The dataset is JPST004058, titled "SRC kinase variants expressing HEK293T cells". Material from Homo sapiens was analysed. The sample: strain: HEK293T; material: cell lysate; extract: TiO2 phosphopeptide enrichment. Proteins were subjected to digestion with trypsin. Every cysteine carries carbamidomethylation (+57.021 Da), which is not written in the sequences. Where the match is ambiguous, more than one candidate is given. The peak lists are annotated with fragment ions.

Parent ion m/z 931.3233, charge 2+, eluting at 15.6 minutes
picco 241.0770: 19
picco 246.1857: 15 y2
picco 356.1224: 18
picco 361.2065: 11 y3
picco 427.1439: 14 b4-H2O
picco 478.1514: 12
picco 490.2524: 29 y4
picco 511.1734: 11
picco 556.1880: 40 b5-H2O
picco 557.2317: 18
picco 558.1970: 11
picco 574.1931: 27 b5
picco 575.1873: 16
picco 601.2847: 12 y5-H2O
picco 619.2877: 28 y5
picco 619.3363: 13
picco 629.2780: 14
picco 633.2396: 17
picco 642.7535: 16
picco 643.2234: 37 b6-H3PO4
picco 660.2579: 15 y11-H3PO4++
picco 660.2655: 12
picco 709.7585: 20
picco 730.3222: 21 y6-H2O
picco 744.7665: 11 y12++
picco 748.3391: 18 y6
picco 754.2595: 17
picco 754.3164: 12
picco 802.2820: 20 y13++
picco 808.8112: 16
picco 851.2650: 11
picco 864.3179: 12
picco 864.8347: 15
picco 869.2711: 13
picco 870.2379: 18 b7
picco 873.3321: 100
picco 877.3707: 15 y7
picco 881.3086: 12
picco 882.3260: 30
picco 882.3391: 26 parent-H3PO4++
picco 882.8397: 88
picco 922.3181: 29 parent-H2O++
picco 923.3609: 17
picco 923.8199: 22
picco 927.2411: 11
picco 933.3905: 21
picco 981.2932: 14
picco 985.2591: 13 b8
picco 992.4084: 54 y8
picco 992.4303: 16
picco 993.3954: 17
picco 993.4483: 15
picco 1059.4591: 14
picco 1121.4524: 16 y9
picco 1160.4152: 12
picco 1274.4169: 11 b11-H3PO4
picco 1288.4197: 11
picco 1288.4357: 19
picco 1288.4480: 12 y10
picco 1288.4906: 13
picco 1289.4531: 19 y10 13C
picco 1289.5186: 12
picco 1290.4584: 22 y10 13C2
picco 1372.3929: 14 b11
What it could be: {"EEDAES(+79.97)EDEEEEDVK": "99%"}
Molecular formula: C69H105N16O42P | Monoisotopic mass: 1860.6310 Da | Precursor error: +0.6 ppm | Cleavages seen: 11 of 14 | Protein: Nucleophosmin (NPM1, P06748) | Position in protein: 120-134 | Measured neutral mass: 1860.632 Da | Cleavage: one end was not made by the enzyme | Residues whose order the peaks leave open: A4-E5, V14-K15